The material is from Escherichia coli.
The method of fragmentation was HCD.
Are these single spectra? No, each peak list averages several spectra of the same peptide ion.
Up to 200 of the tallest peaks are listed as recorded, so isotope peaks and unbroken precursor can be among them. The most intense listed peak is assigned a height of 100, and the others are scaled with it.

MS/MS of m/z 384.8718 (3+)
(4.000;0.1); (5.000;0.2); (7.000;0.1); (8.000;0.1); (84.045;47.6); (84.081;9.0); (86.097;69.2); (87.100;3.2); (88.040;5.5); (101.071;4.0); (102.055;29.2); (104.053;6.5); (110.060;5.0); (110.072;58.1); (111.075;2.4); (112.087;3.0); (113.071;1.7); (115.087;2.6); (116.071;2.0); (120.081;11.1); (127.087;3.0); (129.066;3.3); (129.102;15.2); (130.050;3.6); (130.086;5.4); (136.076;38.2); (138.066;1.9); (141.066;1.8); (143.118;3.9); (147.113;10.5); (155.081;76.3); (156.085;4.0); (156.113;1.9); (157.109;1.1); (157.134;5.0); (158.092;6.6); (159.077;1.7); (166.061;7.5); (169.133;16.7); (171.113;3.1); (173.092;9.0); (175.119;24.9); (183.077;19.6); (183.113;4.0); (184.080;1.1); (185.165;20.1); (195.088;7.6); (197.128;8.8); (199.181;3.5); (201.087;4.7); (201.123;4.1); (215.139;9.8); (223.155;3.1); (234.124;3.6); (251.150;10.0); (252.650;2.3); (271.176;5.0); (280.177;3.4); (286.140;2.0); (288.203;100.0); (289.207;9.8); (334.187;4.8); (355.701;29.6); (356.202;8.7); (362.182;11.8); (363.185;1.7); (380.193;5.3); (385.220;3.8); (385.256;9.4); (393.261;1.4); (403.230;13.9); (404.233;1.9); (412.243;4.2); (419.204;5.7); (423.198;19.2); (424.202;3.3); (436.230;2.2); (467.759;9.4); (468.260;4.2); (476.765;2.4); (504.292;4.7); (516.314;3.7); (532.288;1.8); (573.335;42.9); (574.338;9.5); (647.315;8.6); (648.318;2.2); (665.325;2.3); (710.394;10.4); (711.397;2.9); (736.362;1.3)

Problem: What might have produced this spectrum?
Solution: EAEIHGIDLR (high)

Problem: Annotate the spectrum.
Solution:
  84.045 immonium E-H2O
  86.097 immonium L/I
  87.100 immonium L/I 13C
  88.040 immonium D
  102.055 a1
  110.072 immonium H
  111.075 immonium H 13C
  112.087 immonium R-NH3
  143.118 int GI-CO
  157.109 y1-H2O
  158.092 y1-NH3
  171.113 int GI
  173.092 a2
  175.119 y1
  183.077 b2-H2O
  184.080 b2-H2O 13C
  195.088 int HG
  201.087 b2
  223.155 int IH-CO
  251.150 int IH
  271.176 y2-NH3
  286.140 int GID
  288.203 y2
  289.207 y2 13C
  355.701 y6^2
  356.202 y6^2 13C
  362.182 int EIH-H2O
  363.185 int EIH-H2O 13C
  380.193 int EIH
  385.220 y3-H2O
  403.230 y3
  404.233 y3 13C
  412.243 y7^2
  423.198 int HGID
  424.202 int HGID 13C
  467.759 y8-H2O^2
  468.260 y8-H2O^2 13C
  476.765 y8^2
  516.314 y4
  573.335 y5
  574.338 y5 13C
  710.394 y6
  711.397 y6 13C

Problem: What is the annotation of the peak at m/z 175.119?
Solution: It is y1 at m/z 175.119: the last residue (R), charge 1+.